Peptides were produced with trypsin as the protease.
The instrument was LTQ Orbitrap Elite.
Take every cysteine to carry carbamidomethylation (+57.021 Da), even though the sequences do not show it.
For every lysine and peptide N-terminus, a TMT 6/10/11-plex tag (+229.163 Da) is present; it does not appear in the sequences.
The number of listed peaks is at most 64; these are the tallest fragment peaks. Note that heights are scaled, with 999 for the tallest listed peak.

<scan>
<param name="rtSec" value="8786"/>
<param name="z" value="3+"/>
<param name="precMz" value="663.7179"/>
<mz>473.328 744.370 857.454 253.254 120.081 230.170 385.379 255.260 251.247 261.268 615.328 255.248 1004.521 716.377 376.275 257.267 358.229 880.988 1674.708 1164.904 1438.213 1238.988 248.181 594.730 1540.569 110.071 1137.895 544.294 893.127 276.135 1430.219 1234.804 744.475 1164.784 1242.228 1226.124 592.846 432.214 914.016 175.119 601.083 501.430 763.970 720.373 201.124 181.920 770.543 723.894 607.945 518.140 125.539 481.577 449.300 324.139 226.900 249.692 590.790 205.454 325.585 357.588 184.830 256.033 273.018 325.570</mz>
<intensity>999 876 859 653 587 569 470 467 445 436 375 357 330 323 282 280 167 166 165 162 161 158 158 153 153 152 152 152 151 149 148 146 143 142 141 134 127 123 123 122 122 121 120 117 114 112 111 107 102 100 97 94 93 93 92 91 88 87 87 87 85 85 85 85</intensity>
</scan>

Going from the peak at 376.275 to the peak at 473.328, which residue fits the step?
The residue mass of proline (P) is 97.053, which matches the gap of 97.053.

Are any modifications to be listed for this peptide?
No, nothing to report.

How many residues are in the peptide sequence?
Residue count: 14.

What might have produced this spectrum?
1. QEGAEIFQISAIPK (0.99)

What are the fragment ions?
120.08 F immonium, 230.17 whole tag, 358.23 b1, 376.28 y1, 473.33 y2, 544.29 b3, 615.33 b4, 716.38 a5, 744.37 b5, 744.48 y5, 857.45 b6, 1004.52 b7

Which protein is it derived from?
Aldehyde dehydrogenase (NAD+) (MGAL_10B059249, A0A8B6EPI5), residues 371 to 384.

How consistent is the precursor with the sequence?
We calculate m/z 663.7189, so the error is -1.5 ppm.

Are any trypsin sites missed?
The peptide contains none.